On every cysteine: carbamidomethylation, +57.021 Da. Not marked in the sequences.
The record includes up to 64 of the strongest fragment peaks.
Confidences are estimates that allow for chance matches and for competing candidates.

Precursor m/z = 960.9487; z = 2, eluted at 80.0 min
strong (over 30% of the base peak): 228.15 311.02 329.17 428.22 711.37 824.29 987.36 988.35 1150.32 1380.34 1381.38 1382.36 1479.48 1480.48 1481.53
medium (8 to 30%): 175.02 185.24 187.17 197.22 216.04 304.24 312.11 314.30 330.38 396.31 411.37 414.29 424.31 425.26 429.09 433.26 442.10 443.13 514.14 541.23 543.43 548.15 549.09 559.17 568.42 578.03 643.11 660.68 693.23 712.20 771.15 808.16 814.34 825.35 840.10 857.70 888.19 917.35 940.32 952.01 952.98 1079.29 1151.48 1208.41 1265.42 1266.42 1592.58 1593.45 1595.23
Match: INTLVDDYYIYDEER, probability 99%
Modifications: none
Chemical formula: C86H125N19O31
Cleavages seen: 13 of 14
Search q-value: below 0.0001
Protein match: Ribonuclease R (rnr, D6GTG6)
Position in protein: 651-665
Observed mass: 1919.883 Da
Fragment assignments: 175.02 (y1), 304.24 (y2), 433.26 (y3), 548.15 (y4), 711.37 (y5), 824.29 (y6), 987.36 (y7), 1150.32 (y8), 1265.42 (y9), 1380.34 (y10), 1479.48 (y11), 1592.58 (y12), 228.15 (b2), 329.17 (b3), 442.10 (b4), 541.23 (b5), 771.15 (b7), 693.23 (y5-H2O), 311.02 (b3-H2O), 424.31 (b4-H2O), 917.35 (b8-NH3), 1079.29 (b9-H2O), 414.29 (a4), 952.01 (prec-H2O(2+)), 712.20 (y5 M+1), 825.35 (y6 M+1), 988.35 (y7 M+1), 1151.48 (y8 M+1), 1266.42 (y9 M+1), 1381.38 (y10 M+1), 1480.48 (y11 M+1), 1593.45 (y12 M+1)

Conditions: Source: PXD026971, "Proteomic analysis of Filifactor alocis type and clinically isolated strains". Sample organism: Filifactor alocis. Conditions of this sample: material: cells; medium: fastidious anaerobe agar; time: 3 days; extract: tryptic digest (PreOmics iST). Enzyme used for proteolysis: trypsin. Acquisition: HCD on Orbitrap Fusion. The fragment scans are low resolution (about ±0.5 m/z).